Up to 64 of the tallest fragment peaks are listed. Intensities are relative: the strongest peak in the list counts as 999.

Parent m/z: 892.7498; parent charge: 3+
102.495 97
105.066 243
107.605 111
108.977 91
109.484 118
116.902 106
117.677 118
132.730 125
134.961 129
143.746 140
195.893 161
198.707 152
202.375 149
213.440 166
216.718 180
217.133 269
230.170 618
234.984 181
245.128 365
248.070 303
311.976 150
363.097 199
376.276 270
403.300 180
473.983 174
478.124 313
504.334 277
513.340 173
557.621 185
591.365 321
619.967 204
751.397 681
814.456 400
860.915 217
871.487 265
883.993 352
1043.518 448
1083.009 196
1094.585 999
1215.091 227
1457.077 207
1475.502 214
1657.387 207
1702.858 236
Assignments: 376.276 = y1+ +K[TMT6plex]; 504.334 = y2+ +Q; 591.365 = y3+ +S; 751.397 = y4+ +C[Carbamidomethyl]; 1094.585 = y7+ +PFV; 1043.518 = y13++; 1215.091 = y16++ +DDI; 248.070 = b2+ +SC[Carbamidomethyl]; 363.097 = b3+ +D; 478.124 = b4+ +D; 230.170 = whole tag
Proposed peptide: SC[Carbamidomethyl]DDIDEC[Carbamidomethyl]K[TMT6plex]ETPFVC[Carbamidomethyl]SQK[TMT6plex]
Est. probability: 99%
Elemental formula: C105[13C]8H180N26[15N]2O40S3
Precursor error: -0.3 ppm
Intensity explained: 43%
Cleavages seen: 9 of 17
Source protein: EGF-like domain-containing protein (LRP2, A0ABI8A380)
Location: 3149-3166
Order not fixed by the main ion series: S1-C2, D6-T11, P12-V14

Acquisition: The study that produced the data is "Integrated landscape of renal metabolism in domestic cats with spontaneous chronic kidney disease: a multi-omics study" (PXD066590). The biological material was derived from Felis catus. Sample conditions: material: kidney cortex. Digestion: trypsin. Measurements were performed with Orbitrap Fusion Lumos as the instrument.